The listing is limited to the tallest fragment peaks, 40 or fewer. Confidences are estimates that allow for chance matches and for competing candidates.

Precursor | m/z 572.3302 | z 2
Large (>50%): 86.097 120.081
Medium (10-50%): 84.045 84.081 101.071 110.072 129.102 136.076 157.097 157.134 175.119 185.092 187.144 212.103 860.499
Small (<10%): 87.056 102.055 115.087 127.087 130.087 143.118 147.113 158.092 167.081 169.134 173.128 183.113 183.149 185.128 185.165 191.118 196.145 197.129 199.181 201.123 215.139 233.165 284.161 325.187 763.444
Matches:
- SPVPNLTLFR - good, 90%
Chemical formula: C53H86N14O14; Calculated monoisotopic mass: 1142.6448 Da; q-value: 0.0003; Neutral mass: 1142.646 Da
Fragment assignments: 86.10 (imm(L/I)) | 87.06 (imm(N)) | 120.08 (imm(F)) | 157.10 (a2) | 158.09 (y1-NH3) | 167.08 (b2-H2O) | 169.13 (PV-CO internal) | 175.12 (y1) | 185.09 (b2) | 187.14 (LT-CO internal) | 197.13 (PV internal) | 212.10 (PN internal) | 215.14 (LT internal) | 284.16 (b3) | 325.19 (PNL internal) | 763.44 (y6) | 860.50 (y7)

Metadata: The proteins underwent trypsin digestion. The data were collected using HCD fragmentation.